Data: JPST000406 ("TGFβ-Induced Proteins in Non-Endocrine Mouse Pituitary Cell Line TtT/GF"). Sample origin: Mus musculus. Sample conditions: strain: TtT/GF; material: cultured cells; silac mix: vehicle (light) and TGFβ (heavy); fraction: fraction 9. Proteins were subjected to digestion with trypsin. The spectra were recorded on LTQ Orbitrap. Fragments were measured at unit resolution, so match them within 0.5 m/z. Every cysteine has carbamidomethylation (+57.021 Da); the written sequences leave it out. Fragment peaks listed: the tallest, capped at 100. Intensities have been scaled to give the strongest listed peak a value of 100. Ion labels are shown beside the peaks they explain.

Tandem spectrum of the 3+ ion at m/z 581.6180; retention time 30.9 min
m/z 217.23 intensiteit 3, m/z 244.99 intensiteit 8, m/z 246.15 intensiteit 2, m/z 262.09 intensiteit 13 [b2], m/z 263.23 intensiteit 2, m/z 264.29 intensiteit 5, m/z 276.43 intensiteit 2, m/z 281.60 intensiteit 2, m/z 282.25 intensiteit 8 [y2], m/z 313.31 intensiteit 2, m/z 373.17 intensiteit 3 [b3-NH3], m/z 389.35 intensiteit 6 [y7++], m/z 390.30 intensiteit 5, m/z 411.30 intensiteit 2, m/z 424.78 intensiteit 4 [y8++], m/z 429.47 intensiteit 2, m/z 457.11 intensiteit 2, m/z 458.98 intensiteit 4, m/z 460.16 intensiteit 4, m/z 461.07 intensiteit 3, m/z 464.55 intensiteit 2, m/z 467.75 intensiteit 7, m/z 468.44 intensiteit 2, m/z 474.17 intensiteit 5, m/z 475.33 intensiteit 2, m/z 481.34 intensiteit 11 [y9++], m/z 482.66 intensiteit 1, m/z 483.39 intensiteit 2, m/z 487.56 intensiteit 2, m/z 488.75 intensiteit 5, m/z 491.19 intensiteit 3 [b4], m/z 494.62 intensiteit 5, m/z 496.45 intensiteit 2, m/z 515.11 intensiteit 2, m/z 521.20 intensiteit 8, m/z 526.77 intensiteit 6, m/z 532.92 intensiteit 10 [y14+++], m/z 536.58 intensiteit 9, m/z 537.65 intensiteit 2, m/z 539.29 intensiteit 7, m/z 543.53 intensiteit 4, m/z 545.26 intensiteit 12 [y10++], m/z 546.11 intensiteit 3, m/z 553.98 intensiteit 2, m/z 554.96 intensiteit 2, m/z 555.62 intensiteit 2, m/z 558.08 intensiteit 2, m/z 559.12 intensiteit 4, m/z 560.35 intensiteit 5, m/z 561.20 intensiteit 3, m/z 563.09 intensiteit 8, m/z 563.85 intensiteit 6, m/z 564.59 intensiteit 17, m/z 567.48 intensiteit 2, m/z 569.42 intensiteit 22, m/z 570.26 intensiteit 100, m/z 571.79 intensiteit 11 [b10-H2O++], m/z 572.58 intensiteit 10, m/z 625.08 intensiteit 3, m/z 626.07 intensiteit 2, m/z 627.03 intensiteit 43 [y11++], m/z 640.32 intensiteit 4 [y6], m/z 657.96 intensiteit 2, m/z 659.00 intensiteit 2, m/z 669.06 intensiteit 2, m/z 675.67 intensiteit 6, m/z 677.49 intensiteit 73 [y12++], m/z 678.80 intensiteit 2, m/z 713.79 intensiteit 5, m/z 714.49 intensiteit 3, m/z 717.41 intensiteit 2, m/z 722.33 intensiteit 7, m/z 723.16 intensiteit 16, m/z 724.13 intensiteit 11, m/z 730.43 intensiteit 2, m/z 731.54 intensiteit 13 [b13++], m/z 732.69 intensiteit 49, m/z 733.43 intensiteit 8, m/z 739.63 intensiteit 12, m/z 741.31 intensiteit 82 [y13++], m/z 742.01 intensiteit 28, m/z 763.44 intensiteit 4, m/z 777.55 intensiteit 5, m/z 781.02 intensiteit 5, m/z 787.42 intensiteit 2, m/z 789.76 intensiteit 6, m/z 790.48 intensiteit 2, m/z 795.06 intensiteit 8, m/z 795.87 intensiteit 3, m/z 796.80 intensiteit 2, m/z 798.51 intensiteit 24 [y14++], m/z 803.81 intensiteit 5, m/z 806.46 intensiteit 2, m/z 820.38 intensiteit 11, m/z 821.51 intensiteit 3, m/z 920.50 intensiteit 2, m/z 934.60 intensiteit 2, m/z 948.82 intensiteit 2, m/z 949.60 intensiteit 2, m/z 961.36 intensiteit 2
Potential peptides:
  FNQTYQLAHGTAEEK(+6.02) (confidence 99%)
Formula: C70[13C]6H113N21O26 | Share of listed intensity explained: 38% | Bonds covered: 10 of 14 | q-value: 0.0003 | From protein: Tubulin--tyrosine ligase-like protein 12 (Ttll12, Q3UDE2) | Protein's organism: Mus musculus | Measured neutral mass: 1741.832 Da | Order not fixed by the main ion series: G10-E13, E14-K15